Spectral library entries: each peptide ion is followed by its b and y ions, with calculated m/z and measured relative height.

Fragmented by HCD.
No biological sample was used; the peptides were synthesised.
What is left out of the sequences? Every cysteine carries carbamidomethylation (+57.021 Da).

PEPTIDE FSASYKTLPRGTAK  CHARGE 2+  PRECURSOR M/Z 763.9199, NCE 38
147.1128 11 y1
218.1499 4 y2
235.1077 30 b2
306.1448 6 b3
376.2191 6 y4
393.1768 9 b4
486.3035 7 y9²⁺
532.3202 4 y5
556.2402 2 b5
567.8351 5 y10²⁺
611.3511 10 y11²⁺
629.3729 50 y6
646.8697 4 y12²⁺
690.3857 8 y13²⁺
742.4570 31 y7
785.3828 4 b7
843.5047 100 y8
971.5997 54 y9
1134.6630 26 y10
1221.6949 22 y11
1292.7321 8 y12
1379.7642 5 y13
1380.7271 2 b13

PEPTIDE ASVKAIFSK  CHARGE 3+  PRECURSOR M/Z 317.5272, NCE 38
147.1128 62 y1
159.0764 10 b2
234.1448 100 y2
347.2183 6 y6²⁺
381.2133 59 y3
386.2398 27 b4
457.2769 9 b5
494.2973 10 y4
565.3344 19 y5
693.4294 7 y6

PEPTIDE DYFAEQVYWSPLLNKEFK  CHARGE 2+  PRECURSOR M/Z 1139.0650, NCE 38
147.1128 7 y1
279.0975 100 b2
294.1812 20 y2
423.2238 6 y3
426.1660 80 b3
497.2031 29 b4
551.3188 17 y4
626.2457 17 b5
665.3617 32 y5
754.3043 6 b6
778.4457 18 y6
853.3727 6 b7
988.5826 64 y8
1075.6146 29 y9
1261.6940 19 y10
1424.7573 18 y11

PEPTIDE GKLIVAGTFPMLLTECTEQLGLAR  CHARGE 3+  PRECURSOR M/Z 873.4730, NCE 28
175.1190 24 y1
186.1237 14 b2
246.1561 40 y2
359.2401 19 y3
412.2918 21 b4
416.2616 100 y4
511.3603 15 b5
524.2662 18 y9²⁺
529.3456 42 y5
582.3973 15 b6
614.8597 22 b12²⁺
657.4042 48 y6
671.4018 9 b13²⁺
786.4468 58 y7
786.4469 58 b15²⁺
1047.5251 95 y9
1115.6282 38 b11
1176.5677 67 y10
1228.7123 34 b12
1277.6155 80 y11
1341.7963 21 b13
1390.6995 30 y12

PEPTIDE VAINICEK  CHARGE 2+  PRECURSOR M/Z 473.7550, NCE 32
147.1128 6 y1
171.1128 59 b2
276.1554 9 y2
284.1969 3 b3
332.1602 1 y5²⁺
388.7022 4 y6²⁺
398.2398 2 b4
436.1860 71 y3
511.3239 1 b5
549.2701 41 y4
663.3130 100 y5
776.3971 86 y6
847.4342 61 y7